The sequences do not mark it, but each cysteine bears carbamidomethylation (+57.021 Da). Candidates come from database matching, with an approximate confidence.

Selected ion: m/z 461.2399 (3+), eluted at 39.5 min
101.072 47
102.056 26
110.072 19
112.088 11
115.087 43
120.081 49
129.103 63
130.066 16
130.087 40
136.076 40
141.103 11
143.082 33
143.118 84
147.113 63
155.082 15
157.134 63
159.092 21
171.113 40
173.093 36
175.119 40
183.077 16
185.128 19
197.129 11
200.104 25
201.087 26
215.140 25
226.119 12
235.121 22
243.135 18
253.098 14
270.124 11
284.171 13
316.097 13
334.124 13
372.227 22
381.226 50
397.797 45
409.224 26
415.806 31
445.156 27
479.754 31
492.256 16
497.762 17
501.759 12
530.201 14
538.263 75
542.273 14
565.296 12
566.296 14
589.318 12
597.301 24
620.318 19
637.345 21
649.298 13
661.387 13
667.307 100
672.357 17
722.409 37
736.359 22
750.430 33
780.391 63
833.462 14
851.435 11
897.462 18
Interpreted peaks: a2 (143.118), y1 (147.113), y1-18 (129.103), y3 (381.226), imm. Q (101.072), y1-17 (130.087), b2 (171.113), y6 (750.430), y5 (637.345), imm. W (159.092), y5-17 (620.318), imm. H (110.072), y7 (897.462), y4-17 (492.256), y8^2 (542.273), y7-64 (833.462), y2 (284.171)
Leading candidate: VAQWM[Oxidation]IQQPHK
Certainty: 0.99
Formula: C62H96N18O16S | Calculated mass: 1380.6972 Da | Matched intensity: 32% | Cleavages seen: 8 of 10 | Observed mass: 1380.698 Da | Order taken from the database: V1-A2

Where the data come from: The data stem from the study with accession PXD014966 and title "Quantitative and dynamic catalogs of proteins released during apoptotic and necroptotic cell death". Organism(s): Homo sapiens. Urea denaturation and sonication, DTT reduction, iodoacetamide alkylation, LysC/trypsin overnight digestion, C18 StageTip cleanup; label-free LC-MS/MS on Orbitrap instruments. Recorded for this sample: time: 7 h; method: label-free. Cleavage enzyme: trypsin. The spectra were recorded with HCD fragmentation.